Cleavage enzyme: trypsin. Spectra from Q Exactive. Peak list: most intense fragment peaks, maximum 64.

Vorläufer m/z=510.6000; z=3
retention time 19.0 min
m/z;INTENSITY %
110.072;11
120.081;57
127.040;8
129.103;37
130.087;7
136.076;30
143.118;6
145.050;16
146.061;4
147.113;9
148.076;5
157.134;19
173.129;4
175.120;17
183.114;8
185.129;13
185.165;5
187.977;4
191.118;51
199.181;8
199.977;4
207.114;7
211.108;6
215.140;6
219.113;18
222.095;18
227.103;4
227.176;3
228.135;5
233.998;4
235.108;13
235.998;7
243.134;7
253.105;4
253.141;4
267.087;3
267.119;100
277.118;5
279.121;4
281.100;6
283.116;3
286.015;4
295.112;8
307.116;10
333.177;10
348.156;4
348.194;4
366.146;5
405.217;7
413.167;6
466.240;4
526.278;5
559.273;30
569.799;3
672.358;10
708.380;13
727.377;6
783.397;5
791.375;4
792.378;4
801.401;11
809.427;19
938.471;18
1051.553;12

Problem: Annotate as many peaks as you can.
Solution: 175.120 is y1; 466.240 is y3; 708.380 is y6; 809.427 is y7; 405.217 is y7++; 938.471 is y8; 1051.553 is y9; 526.278 is y9++; 295.112 is b2; 366.146 is b3; 267.119 is a2; 348.194 is YAI internal; 136.076 is Y immonium

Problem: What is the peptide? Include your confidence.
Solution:
#1 MYAIIETGGKQYR (0.99)

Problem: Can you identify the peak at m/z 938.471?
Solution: The ion at m/z 938.471 is y8, corresponding to the last 8 residues (ETGGKQYR), charge 1+.